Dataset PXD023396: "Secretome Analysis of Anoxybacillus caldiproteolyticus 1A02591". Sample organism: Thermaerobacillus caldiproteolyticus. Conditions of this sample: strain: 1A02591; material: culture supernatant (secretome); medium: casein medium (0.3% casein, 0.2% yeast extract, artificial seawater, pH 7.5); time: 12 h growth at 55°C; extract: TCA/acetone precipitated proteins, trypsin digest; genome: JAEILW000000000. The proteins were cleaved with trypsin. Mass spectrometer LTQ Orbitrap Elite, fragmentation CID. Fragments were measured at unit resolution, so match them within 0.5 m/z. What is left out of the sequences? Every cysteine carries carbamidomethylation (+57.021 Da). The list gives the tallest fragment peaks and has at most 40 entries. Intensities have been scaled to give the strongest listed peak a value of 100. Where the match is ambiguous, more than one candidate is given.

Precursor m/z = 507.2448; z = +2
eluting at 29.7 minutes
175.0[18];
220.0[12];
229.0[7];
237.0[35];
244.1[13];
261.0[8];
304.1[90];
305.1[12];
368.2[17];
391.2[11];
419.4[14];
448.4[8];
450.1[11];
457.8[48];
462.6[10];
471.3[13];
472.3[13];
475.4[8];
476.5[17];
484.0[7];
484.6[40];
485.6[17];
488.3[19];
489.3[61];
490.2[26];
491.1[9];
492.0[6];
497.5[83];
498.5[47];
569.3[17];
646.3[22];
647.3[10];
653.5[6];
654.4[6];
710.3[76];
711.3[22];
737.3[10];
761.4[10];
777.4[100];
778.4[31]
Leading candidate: VHMNIDER (0.99)
Theoretical neutral mass: 1012.4760 Da | Mass error: -1.0 ppm | Intensity explained: 47% | Bond coverage: 5 of 7 | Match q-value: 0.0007 | Organism: Thermaerobacillus caldiproteolyticus | Observed mass: 1012.475 Da | Residues the ladder does not order: N4-D6
Fragment assignments:
175.0,y1
304.1,y2
646.3,y5
777.4,y6
457.8,y7^2
237.0,b2
368.2,b3
710.3,b6
647.3,y5+i
711.3,b6+i
778.4,y6+i